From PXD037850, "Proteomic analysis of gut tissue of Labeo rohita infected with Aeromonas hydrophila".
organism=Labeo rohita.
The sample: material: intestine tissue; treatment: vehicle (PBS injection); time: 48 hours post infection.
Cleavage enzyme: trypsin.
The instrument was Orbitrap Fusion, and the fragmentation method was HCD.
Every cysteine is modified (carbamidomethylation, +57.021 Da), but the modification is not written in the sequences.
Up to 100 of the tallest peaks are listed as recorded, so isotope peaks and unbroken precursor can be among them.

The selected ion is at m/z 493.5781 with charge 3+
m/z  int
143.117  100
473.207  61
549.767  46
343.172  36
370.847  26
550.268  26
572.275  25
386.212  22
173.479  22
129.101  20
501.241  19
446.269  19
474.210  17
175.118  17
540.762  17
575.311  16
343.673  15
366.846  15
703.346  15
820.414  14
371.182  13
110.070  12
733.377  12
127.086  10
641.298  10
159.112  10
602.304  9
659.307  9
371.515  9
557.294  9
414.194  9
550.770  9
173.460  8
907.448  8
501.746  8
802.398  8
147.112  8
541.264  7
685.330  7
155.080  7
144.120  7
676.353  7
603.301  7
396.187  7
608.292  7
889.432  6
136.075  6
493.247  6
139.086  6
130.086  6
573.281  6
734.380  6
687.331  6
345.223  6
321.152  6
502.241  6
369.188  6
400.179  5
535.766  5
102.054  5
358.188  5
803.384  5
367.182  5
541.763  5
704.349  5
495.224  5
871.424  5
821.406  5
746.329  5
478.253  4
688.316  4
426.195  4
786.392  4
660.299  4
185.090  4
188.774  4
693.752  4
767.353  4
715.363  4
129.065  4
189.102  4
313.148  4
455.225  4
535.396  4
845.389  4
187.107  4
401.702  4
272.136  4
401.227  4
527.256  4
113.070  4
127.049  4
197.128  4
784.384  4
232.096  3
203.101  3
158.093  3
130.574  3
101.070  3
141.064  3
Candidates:
1) RGGSDVSSGTETVAR, probability 99%
Modified residues: none
Monoisotopic mass: 1477.7121 Da
Mass error: +0.3 ppm
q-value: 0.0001
Taxon: Labeo rohita
Measured neutral mass: 1477.712 Da
Interpreted peaks: b5 at 473.207; b6 at 572.275; y4 at 446.269; b5 M+1 at 474.210; y1 at 175.118; y5 at 575.311; y8 at 820.414; y7 at 733.377; b7-H2O at 641.298; b7 at 659.307; y5-H2O at 557.294; y9 at 907.448; y8-H2O at 802.398; y6 at 676.353; y9-H2O at 889.432; b6 M+1 at 573.281; y7 M+1 at 734.380; y3 at 345.223; b7-H2O²⁺ at 321.152; Imm-E at 102.054; b4 at 358.188; y8-NH3 at 803.384; b8 at 746.329; y7-H2O at 715.363; y8-H2O²⁺ at 401.702; y1-NH3 at 158.093